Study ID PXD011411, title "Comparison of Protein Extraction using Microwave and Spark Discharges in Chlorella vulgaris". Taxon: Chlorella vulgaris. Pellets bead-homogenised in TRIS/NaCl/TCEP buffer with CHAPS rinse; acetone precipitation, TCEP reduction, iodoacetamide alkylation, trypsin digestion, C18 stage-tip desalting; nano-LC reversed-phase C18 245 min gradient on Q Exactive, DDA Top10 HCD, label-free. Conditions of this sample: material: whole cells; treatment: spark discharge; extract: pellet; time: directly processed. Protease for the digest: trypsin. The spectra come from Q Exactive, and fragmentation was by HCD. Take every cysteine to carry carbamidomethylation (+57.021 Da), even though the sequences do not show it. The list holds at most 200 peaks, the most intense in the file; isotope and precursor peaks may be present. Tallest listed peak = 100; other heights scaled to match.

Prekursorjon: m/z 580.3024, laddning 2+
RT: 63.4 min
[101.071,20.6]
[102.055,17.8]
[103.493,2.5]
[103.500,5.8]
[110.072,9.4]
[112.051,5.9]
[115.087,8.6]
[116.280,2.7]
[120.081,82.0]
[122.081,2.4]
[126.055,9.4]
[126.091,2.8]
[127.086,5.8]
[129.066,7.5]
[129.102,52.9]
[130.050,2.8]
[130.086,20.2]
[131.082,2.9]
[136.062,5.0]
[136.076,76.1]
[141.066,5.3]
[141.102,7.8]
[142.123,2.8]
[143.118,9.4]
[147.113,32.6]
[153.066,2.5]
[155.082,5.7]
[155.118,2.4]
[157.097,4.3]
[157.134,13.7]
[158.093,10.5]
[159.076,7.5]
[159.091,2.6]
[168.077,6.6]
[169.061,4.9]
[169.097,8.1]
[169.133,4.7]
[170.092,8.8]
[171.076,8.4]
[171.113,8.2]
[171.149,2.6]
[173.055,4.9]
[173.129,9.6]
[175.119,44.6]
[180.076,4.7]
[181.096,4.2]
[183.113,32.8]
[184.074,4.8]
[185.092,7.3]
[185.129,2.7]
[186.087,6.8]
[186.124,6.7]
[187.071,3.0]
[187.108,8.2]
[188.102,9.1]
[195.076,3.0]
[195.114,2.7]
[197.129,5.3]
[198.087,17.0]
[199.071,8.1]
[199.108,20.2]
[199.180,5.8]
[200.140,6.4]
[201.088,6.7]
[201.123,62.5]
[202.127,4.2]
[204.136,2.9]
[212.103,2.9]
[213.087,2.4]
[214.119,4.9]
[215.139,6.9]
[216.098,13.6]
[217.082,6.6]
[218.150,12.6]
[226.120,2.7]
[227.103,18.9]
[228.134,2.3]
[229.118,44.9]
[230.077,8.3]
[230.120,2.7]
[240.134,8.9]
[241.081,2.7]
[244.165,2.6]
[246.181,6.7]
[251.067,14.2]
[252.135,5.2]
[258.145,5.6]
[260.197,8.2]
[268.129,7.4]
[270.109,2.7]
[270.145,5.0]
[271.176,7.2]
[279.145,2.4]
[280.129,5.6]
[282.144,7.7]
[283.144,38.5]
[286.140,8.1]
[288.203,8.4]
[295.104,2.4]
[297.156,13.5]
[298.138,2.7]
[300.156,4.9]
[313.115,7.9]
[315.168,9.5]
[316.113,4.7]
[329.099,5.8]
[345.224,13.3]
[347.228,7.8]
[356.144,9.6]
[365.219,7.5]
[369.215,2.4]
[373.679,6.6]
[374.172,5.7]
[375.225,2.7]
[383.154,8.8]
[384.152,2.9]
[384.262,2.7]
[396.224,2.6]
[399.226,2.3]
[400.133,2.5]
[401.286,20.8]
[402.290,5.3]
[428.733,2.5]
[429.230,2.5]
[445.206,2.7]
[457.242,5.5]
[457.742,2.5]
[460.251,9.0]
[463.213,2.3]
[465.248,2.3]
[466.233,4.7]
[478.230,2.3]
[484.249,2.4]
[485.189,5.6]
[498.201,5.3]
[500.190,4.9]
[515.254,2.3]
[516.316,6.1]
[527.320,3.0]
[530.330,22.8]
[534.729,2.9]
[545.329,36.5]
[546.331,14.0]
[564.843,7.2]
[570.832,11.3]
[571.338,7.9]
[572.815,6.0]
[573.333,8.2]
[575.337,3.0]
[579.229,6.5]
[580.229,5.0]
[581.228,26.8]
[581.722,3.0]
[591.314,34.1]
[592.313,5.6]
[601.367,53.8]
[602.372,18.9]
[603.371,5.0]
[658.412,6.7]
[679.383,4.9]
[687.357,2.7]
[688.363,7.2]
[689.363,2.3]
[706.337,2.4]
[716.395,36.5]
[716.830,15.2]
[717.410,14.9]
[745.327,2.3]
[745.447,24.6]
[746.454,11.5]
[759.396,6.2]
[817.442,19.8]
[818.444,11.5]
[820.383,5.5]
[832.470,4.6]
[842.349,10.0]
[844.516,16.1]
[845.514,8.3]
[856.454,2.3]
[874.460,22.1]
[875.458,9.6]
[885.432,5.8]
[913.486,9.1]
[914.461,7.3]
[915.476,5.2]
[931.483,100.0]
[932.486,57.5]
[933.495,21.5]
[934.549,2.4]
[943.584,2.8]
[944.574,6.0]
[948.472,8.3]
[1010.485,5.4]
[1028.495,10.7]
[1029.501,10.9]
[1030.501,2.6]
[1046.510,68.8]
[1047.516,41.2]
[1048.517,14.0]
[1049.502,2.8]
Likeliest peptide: LDGGTDAELLR 99%
PTMs: none; Mass error: +1.9 ppm; Explained intensity: 38%; Backbone bonds with an ion: 10 of 10; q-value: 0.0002; Source protein: Uncharacterized protein (D9Q98_004762, A0A9D4YXR7); Protein's organism: Chlorella vulgaris; Neutral mass: 1158.590 Da
Annotation: y1 = 175.119 | y2 = 288.203 | y3 = 401.286 | y4 = 530.330 | y5 = 601.367 | y6 = 716.395 | y7 = 817.442 | y8 = 874.460 | y9 = 931.483 | y10 = 1046.510 | b2 = 229.118 | b3 = 286.140 | y1-NH3 = 158.093 | y2-NH3 = 271.176 | y3-NH3 = 384.262 | y8-H2O = 856.454 | y8-H2O++ = 428.733 | y9-NH3 = 914.461 | y9-H2O++ = 457.242 | y10-H2O = 1028.495 | b3-H2O = 268.129 | a2 = 201.123 | a3 = 258.145 | internal GGT-H2O = 198.087 | internal GGT = 216.098 | internal DGG = 230.077 | internal DAE = 316.113 | E immonium = 102.055 | a2 13C = 202.127 | b2 13C = 230.120 | y3 13C = 402.290 | y8-H2O++ 13C = 429.230 | y9-H2O++ 13C = 457.742 | y5 13C = 602.372 | y5 13C2 = 603.371 | y7 13C = 818.444 | y8 13C = 875.458 | y9 13C = 932.486 | y9 13C2 = 933.495 | y10-H2O 13C = 1029.501 | y10-H2O 13C2 = 1030.501 | y10 13C = 1047.516 | y10 13C2 = 1048.517